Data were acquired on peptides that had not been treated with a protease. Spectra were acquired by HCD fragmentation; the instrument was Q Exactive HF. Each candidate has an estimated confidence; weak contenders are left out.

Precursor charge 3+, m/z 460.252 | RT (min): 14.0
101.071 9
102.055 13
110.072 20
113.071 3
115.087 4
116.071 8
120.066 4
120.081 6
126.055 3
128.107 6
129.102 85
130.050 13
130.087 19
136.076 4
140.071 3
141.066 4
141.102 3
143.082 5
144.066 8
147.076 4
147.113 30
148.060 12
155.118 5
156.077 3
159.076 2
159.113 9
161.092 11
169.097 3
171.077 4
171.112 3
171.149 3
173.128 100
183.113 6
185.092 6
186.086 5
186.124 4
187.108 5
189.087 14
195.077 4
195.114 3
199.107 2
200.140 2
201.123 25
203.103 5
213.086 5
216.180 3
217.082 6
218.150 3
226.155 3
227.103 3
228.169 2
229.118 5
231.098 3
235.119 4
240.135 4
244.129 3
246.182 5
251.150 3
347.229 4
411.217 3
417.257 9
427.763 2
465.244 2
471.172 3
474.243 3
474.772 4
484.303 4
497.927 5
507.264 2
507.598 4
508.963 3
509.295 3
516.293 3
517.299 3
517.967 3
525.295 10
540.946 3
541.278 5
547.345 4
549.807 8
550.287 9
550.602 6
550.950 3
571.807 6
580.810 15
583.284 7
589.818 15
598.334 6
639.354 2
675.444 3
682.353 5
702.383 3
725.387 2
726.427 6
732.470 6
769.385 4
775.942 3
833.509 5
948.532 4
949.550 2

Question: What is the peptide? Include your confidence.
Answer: TVETDTGKTVTVK
Confidence: very high

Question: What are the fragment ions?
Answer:
173.13 → a2
129.10 → y1-H2O
147.11 → y1
201.12 → b2
130.09 → y1-NH3
580.81 → y11-H2O 2+
589.82 → y11 2+
102.06 → immonium E
525.30 → y10 2+
417.26 → y8 2+
732.47 → y7
183.11 → b2-H2O
246.18 → y2
833.51 → y8
347.23 → y3
474.77 → y9 2+
948.53 → y9
547.35 → y5
675.44 → y6
516.29 → y10-H2O 2+
639.35 → y12 2+
228.17 → y2-H2O

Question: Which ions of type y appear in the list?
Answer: y1, y2, y3, y5, y6, y7, y8, y9, y10, y11 and y12.

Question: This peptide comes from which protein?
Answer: Fast skeletal muscle myosin heavy chain isoform 2 (G0YU49), residues 61 to 73 (other genes whose proteins hold it: 4).

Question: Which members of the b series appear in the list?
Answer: b2.

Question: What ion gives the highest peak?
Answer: m/z 173.128, ion a2, the first 2 residues (TV), charge 1+, minus CO.